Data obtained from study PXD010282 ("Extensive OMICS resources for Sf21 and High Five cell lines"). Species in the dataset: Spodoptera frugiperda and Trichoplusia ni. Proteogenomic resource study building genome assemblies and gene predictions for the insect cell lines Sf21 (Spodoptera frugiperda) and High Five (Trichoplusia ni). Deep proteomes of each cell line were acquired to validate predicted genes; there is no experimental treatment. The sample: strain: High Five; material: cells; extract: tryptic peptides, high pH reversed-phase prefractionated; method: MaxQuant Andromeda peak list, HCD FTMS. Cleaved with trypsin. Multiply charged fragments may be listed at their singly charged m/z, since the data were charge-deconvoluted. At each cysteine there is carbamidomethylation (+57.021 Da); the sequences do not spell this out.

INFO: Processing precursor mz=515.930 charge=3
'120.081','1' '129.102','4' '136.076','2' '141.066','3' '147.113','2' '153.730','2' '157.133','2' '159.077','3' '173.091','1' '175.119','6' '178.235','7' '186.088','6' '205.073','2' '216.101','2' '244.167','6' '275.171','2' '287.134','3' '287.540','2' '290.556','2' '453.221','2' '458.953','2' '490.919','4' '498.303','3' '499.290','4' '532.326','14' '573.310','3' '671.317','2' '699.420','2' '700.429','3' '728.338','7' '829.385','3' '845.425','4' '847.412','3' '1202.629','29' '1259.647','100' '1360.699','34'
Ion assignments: 129.102: y1-H2O; 147.113: y1; 173.091: b2; 275.171: y2; 287.134: b3; 1259.647: y12
Leading candidate: ATNELSGEALDVAQK
Assignment confidence: 85%
Matched intensity: 41%
Bond coverage: 4 of 14
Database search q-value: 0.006
Neutral mass: 1544.768 Da
Order not fixed by the main ion series: A1-T2, E4-A13